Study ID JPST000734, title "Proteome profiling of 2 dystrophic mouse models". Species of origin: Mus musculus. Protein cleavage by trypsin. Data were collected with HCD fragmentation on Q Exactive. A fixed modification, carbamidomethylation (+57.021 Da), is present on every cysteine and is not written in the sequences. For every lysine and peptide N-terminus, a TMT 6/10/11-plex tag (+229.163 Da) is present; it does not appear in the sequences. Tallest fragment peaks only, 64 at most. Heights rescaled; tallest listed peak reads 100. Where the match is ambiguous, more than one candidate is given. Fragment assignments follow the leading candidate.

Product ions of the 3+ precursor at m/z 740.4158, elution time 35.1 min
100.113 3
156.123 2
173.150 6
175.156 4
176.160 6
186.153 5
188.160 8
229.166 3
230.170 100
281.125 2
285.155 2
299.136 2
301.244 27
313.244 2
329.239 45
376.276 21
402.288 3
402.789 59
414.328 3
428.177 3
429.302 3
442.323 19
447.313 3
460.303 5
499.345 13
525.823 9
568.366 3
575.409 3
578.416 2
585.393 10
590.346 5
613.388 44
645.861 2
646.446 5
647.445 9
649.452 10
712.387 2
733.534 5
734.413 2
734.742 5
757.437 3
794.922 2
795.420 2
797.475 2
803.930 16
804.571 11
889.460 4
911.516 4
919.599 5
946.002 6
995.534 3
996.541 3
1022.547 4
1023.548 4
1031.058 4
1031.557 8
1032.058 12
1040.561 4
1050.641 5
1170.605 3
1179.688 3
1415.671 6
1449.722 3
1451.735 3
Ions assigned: 376.276 [y1 +K], 733.534 [y2 +K], 804.571 [y3 +A], 402.789 [y3++], 919.599 [y4 +N[+0.9840]], 460.303 [y4++], 1050.641 [y5 +M], 525.823 [y5++], 1179.688 [y6 +E], 590.346 [y6++], 803.930 [y10++], 889.460 [y12++ +GN], 946.002 [y13++ +L], 329.239 [b1 +V], 442.323 [b2 +L], 499.345 [b3 +G], 613.388 [b4 +N], 797.475 [b6 +PS], 911.516 [b7 +N], 1040.561 [b8 +E], 1415.671 [b11 +EMN[+0.9840]], 645.861 [y7-H2O++], 794.922 [y10-H2O++], 795.420 [y10-NH3++], 1022.547 [b8-H2O], 301.244 [a1], 414.328 [a2], 585.393 [a4], 734.413 [parent-H2O+++], 734.742 [parent-NH3+++], 281.125 [int. NPS-H2O], 285.155 [int. LGN], 299.136 [int. NPS], 428.177 [int. PSNE], 429.302 [int. AK], 230.170 [intact tag], 1023.548 [b8-H2O isotope]
Match: VLGNPSNEEMN[+0.9840]AKK
Conf.: high
Mods: deamidation on N11 | Calculated monoisotopic mass: 2218.2236 Da | Bond coverage: 12 of 13 | Protein: Myosin light chain 1/3, skeletal muscle isoform (Myl1, P05977) | Residues: 88-101 | Observed mass: 2218.226 Da | Residues whose order the peaks leave open: P5-S6